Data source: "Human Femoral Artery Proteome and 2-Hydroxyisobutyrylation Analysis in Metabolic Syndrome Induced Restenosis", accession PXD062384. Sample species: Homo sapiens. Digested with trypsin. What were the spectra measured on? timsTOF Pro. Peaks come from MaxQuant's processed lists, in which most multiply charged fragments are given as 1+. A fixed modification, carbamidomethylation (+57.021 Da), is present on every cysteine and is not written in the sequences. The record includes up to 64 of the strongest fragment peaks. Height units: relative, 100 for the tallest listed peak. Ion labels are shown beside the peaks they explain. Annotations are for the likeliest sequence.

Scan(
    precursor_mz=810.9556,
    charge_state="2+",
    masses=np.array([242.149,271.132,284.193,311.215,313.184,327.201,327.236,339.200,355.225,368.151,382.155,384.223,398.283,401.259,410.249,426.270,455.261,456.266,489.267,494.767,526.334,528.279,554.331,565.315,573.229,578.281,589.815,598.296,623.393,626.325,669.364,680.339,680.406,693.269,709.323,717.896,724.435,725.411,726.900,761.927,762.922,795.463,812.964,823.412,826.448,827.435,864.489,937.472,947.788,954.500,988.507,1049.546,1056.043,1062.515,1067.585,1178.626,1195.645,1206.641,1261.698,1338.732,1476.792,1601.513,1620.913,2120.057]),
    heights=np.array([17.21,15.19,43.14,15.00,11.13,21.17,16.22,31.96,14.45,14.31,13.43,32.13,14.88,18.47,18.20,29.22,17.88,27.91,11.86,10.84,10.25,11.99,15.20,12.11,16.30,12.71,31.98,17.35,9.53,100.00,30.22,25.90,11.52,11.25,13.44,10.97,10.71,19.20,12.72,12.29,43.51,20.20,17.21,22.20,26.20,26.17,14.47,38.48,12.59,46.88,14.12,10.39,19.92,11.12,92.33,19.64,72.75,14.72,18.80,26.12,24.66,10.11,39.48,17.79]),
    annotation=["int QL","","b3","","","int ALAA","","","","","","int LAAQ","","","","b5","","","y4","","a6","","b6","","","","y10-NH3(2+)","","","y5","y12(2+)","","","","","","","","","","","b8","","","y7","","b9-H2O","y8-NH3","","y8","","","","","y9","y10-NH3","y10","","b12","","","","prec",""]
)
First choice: VALAAQLQSIHENVK
Match confidence: 99%
Modified residues: none | Theoretical neutral mass: 1619.8995 Da | Bonds covered: 8 of 14 | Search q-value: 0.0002 | Species: Homo sapiens | Observed mass: 1619.897 Da | Residues the ladder does not order: V1-L3, S9-I10, N13-K15